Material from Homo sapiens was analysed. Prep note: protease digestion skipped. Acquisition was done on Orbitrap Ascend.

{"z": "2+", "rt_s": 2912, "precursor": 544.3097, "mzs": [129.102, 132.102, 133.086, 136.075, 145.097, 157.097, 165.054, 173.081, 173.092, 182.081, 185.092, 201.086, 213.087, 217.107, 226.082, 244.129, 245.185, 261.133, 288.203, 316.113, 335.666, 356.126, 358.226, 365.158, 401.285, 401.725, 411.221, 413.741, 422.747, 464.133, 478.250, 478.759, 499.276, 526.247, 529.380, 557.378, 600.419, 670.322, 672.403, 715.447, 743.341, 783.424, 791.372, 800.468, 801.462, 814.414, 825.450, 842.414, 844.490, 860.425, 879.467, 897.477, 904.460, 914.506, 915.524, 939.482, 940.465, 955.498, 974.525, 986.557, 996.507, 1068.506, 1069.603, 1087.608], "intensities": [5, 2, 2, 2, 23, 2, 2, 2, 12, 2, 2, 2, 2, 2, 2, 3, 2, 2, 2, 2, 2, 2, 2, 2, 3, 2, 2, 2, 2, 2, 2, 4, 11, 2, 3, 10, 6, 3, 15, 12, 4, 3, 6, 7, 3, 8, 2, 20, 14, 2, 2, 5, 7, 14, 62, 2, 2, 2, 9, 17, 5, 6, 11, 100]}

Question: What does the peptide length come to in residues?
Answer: Residue count: 10.

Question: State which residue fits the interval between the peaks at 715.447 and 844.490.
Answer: The spacing comes out at 129.043. That corresponds to glutamate (E), residue mass 129.043.

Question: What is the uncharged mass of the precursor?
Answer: The value is 1086.605 Da, the product of (m/z − 1.00728) and 2.

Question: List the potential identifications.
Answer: TAAEDAKLRL
Assignment confidence: secure
Alternatives: none close

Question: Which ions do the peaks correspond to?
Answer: 132.10: y(1); 145.10: a(2); 173.09: b(2); 244.13: b(3); 288.20: y(2); 316.11: internal AED; 358.23: y(6)^2; 401.29: y(3); 413.74: y(7)-H2O^2; 422.75: y(7)^2; 478.76: b(9)^2; 529.38: y(4); 600.42: y(5); 715.45: y(6); 844.49: y(7); 915.52: y(8); 939.48: b(9)-NH3; 986.56: y(9); 1087.61: p
Looks chimeric with: TANQDGRVIL, 2+, precursor 543.80. Ions: 245.19: y(2); 557.38: y(5); 672.40: y(6); 743.34: b(7); 842.41: b(8); 914.51: y(8); 955.50: b(9)